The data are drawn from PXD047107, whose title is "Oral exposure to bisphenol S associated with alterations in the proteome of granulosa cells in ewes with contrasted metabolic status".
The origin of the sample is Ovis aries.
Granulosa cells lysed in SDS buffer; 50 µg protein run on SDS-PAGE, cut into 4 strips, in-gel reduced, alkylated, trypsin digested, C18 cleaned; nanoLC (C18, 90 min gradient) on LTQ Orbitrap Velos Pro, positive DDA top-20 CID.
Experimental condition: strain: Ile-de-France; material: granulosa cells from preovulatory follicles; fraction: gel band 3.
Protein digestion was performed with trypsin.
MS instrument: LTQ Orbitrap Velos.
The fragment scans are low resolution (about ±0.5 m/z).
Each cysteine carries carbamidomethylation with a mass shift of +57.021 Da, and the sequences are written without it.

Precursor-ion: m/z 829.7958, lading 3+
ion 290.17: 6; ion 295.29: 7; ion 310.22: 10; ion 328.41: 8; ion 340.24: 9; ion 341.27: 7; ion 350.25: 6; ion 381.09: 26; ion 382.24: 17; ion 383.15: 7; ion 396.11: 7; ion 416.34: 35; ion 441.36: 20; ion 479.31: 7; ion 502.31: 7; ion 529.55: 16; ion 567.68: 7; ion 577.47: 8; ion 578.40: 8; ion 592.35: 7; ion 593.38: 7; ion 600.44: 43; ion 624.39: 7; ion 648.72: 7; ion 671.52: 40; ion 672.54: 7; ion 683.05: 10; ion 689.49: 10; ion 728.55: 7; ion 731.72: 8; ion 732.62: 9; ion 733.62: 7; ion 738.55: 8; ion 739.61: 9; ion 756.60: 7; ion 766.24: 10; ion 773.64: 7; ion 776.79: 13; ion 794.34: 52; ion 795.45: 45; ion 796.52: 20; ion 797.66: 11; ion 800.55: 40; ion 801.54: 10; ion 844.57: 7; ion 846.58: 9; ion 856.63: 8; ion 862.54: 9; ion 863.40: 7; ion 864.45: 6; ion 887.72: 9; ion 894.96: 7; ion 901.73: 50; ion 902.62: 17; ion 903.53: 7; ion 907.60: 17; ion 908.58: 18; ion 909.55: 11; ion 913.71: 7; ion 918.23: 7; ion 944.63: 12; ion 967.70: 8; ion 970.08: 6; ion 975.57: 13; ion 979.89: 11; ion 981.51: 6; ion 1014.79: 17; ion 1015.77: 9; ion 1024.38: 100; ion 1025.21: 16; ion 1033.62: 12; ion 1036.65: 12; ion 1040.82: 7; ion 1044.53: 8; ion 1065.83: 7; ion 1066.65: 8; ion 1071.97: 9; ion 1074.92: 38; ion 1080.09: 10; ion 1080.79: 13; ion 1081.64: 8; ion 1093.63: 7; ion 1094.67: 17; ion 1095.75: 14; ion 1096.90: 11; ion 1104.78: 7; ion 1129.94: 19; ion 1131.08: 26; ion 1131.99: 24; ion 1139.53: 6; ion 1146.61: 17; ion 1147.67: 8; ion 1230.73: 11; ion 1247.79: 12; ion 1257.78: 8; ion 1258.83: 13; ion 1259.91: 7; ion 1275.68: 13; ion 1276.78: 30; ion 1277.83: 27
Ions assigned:
* 416.34 = y4
* 529.55 = y5
* 600.44 = y6
* 671.52 = y7
* 800.55 = y8
* 901.73 = y9
* 1014.79 = y10
* 1230.73 = y12
* 975.57 = y18 2+
* 1024.38 = y19 2+
* 1074.92 = y20 2+
* 340.24 = b3
* 441.36 = b4
* 887.72 = b8
* 1257.78 = b11
* 794.34 = b14 2+
* 844.57 = b15 2+
* 944.63 = b17 2+
* 1036.65 = b19 2+
* 732.62 = b7-H2O
* 1129.94 = y11 or b10
* 672.54 = y7 iso1
* 801.54 = y8 iso1
* 902.62 = y9 iso1
* 1015.77 = y10 iso1
Proposed peptide: ILLTPPDHLEKTDITEAALGALR
Est. probability: 99%
Mods: none
Mass error: -3.6 ppm
Intensity explained: 42%
Cleavages seen: 12 of 22
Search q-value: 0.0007
Order not fixed by the main ion series: P6-H8, L9-K11, T12-D13, G20-R23